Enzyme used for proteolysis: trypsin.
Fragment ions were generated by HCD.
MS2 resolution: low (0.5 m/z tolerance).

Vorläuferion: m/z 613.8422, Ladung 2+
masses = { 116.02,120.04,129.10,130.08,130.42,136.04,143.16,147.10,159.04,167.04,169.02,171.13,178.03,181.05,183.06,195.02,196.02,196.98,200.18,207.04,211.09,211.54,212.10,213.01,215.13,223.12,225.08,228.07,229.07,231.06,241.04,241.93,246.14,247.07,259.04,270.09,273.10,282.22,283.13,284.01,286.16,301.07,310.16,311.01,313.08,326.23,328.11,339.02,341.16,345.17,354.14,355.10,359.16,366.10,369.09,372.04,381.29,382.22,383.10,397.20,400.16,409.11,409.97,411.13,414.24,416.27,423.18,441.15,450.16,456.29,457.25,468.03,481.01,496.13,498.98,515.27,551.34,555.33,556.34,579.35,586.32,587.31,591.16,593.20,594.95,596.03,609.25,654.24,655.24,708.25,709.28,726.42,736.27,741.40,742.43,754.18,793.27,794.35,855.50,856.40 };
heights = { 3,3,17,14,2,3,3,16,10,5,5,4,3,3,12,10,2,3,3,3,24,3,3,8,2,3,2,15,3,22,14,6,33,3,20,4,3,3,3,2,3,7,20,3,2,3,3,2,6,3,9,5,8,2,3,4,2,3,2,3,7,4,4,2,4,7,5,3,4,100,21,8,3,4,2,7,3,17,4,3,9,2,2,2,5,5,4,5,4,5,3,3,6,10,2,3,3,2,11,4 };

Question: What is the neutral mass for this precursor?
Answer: The expression (m/z − 1.00728) × 2 evaluates to 1225.670 Da.

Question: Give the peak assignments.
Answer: 147.10: y1 +K; 246.14: y2 +V; 359.16: y3 +L; 456.29: y4 +P; 555.33: y5 +V; 741.40: y6 +W; 855.50: y7 +N; 259.04: b2 +EE; 372.04: b3 +L; 129.10: y1-H2O; 228.07: y2-H2O; 241.04: b2-H2O; 354.14: b3-H2O; 468.03: b4-H2O; 654.24: b5-H2O; 231.06: a2; 159.04: imm W; 457.25: y4 iso1; 556.34: y5 iso1; 742.43: y6 iso1; 856.40: y7 iso1

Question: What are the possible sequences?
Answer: {"EELNWVPLVK": "99%"}